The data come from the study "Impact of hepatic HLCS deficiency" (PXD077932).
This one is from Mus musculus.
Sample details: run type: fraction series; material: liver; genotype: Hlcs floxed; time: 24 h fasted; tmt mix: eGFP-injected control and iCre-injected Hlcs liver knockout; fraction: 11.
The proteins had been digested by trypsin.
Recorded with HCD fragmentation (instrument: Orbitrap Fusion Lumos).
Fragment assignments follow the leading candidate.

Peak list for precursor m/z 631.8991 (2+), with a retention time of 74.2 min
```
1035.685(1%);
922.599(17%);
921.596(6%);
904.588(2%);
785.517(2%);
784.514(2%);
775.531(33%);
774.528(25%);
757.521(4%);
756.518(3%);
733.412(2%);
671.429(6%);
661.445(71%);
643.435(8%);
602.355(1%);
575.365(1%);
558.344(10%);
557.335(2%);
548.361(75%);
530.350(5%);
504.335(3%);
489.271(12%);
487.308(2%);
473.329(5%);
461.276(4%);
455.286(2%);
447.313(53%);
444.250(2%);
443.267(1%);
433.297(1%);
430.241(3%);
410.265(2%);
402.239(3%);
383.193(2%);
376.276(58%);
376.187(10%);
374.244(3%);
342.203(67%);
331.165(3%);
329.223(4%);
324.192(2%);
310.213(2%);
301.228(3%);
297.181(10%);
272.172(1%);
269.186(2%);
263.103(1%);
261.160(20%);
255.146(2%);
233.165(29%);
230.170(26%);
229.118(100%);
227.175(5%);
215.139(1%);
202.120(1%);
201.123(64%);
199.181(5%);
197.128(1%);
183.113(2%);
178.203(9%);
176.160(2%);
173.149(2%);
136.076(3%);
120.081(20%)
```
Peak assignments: y1 +K[+229.1629] = 376.276 | y2 +A = 447.313 | y3 +T = 548.361 | y4 +L = 661.445 | y5 +I = 774.528 | y6 +F = 921.596 | b2 +DL = 229.118 | b3 +L = 342.203 | b4 +F = 489.271 | b5 +I = 602.355 | y3-H2O = 530.350 | y4-H2O = 643.435 | y5-H2O = 756.518 | b3-H2O = 324.192 | a2 = 201.123 | a4 = 461.276 | LT-H2O internal = 197.128 | LL-CO internal = 199.181 | LT internal = 215.139 | LL internal = 227.175 | LF-CO internal = 233.165 | LF internal = 261.160 | LLF internal = 374.244 | imm F = 120.081 | intact tag = 230.170
Putative peptide: DLLFILTAK[+229.1629]
Estimated probability: 99%
Modified residues: a TMT 6/10/11-plex tag on K9 | Chemical formula: C58[13C]4H104N11[15N]O15 | Calculated mass: 1261.7849 Da | Explained intensity: 80% | Organism: Mus musculus | Observed mass: 1261.784 Da | Order not fixed by the main ion series: D1-L2